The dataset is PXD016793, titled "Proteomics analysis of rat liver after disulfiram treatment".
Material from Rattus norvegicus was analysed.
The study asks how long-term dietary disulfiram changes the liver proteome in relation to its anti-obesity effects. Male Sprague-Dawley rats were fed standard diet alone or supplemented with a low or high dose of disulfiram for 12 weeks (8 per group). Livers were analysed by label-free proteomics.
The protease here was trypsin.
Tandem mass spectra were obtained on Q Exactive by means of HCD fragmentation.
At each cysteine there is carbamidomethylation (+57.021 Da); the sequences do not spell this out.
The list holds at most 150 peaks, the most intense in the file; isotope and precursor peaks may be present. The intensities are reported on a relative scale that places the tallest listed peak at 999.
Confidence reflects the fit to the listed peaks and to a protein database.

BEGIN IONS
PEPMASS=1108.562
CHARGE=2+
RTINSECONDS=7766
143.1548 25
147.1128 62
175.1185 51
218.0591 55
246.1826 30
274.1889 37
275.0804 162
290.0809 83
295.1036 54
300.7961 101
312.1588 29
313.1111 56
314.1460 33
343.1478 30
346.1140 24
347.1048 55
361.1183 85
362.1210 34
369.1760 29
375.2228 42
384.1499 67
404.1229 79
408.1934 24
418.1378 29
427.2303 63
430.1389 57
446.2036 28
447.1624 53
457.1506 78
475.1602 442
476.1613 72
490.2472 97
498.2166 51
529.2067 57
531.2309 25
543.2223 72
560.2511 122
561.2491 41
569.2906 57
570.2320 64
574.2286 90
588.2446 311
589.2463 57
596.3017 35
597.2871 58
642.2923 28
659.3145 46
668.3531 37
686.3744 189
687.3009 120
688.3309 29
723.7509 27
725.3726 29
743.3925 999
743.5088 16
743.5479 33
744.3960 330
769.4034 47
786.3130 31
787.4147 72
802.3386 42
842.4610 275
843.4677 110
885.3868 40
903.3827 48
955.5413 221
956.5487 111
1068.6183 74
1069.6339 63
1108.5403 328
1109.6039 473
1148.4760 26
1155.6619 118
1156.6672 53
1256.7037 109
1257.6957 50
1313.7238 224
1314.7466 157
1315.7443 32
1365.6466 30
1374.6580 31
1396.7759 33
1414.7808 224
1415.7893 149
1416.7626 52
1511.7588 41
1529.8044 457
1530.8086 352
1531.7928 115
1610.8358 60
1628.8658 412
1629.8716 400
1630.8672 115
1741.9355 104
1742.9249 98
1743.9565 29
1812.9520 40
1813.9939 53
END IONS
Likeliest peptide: GGCEAIVDTGTSLLVGPVDEVK
Confidence: 99%
Modified residues: only the fixed ones
Elemental formula: C94H158N24O35S
Theoretical neutral mass: 2215.1042 Da
Matched intensity: 72%
Bonds covered: 18 of 21
Protein: Cathepsin D (Ctsd, P24268)
Organism: Rattus norvegicus
Order taken from the database: G1-C3, P17-V18
Peaks accounted for: 147.1128 -> y1 | 218.0591 -> int GC | 246.1826 -> y2 | 275.0804 -> b3 | 290.0809 -> int CE | 361.1183 -> int CEA | 362.1210 -> int CEA 13C | 369.1760 -> int GPVD | 375.2228 -> y3 | 404.1229 -> b4 | 418.1378 -> int GCEA | 447.1624 -> a5 | 457.1506 -> b5-H2O | 475.1602 -> b5 | 476.1613 -> b5 13C | 490.2472 -> y4 | 560.2511 -> a6 | 561.2491 -> a6 13C | 570.2320 -> b6-H2O | 588.2446 -> b6 | 589.2463 -> b6 13C | 659.3145 -> a7 | 668.3531 -> y6-H2O | 686.3744 -> y6 | 687.3009 -> b7 | 725.3726 -> y7-H2O | 743.3925 -> y7 | 744.3960 -> y7 13C | 802.3386 -> b8 | 842.4610 -> y8 | 843.4677 -> y8 13C | 885.3868 -> b9-H2O | 903.3827 -> b9 | 955.5413 -> y9 | 956.5487 -> y9 13C | 1068.6183 -> y10 | 1148.4760 -> b12 | 1155.6619 -> y11 | 1156.6672 -> y11 13C | 1256.7037 -> y12 | 1313.7238 -> y13 | 1374.6580 -> b14 | 1396.7759 -> y14-H2O | 1414.7808 -> y14 | 1415.7893 -> y14 13C | 1529.8044 -> y15 | 1530.8086 -> y15 13C | 1610.8358 -> y16-H2O | 1628.8658 -> y16 | 1629.8716 -> y16 13C | 1630.8672 -> y16 13C2 | 1741.9355 -> y17 | 1742.9249 -> y17 13C